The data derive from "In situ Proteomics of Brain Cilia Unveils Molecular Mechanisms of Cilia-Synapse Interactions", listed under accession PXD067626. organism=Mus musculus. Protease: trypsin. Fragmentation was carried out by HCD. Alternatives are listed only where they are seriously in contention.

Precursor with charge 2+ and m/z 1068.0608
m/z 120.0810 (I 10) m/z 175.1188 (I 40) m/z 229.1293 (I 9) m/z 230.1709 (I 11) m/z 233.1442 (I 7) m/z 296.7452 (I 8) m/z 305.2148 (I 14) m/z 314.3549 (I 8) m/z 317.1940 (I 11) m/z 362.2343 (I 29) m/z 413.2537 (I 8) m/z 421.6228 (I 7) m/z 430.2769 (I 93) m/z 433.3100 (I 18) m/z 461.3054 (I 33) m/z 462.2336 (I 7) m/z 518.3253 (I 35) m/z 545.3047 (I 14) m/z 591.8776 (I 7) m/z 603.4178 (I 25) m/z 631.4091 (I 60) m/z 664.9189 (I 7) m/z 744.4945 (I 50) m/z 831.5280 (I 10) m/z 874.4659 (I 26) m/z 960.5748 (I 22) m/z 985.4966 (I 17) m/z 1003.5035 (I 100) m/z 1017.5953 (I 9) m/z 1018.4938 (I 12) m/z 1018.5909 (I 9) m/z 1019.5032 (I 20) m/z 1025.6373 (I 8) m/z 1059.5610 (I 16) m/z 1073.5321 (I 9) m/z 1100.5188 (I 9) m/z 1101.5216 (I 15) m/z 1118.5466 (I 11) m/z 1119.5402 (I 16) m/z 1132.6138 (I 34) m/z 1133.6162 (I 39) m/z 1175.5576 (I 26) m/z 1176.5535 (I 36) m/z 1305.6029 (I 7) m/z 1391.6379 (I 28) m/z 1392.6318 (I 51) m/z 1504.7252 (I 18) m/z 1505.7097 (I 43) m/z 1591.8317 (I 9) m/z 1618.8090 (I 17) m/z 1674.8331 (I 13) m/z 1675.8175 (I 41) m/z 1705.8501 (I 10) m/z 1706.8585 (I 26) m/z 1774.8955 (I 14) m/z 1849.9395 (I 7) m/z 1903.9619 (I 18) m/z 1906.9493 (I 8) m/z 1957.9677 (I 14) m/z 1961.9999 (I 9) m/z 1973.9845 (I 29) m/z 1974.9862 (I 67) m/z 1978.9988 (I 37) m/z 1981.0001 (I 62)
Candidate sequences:
1) (tmtpro)-GVGIISEGN(deam)ETVEDIAAR - 99%
Theoretical neutral mass: 2134.1078 Da
Matched intensity: 60%
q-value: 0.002
Measured neutral mass: 2134.107 Da
Matched peaks: 175.1188 y1 +R | 317.1940 y3 +AA | 430.2769 y4 +I | 545.3047 y5 +D | 874.4659 y8 +TVE | 1003.5035 y9 +E | 1118.5466 y10 +N(deam) | 1175.5576 y11 +G | 1391.6379 y13 +SE | 1504.7252 y14 +I | 1674.8331 y16 +GI | 362.2343 b1 +(tmtpro)-G | 461.3054 b2 +V | 518.3253 b3 +G | 631.4091 b4 +I | 744.4945 b5 +I | 831.5280 b6 +S | 960.5748 b7 +E | 1017.5953 b8 +G | 1132.6138 b9 +N(deam) | 1705.8501 b14 | 229.1293 y2-NH3 | 413.2537 y4-NH3 | 985.4966 y9-H2O | 1100.5188 y10-H2O | 1101.5216 y10-NH3 | 433.3100 a2 | 603.4178 a4 | 1059.5610 prec-NH3²⁺ | 305.2148 whole tag | 1018.5909 b8 iso1 | 1133.6162 b9 iso1 | 1176.5535 y11 iso1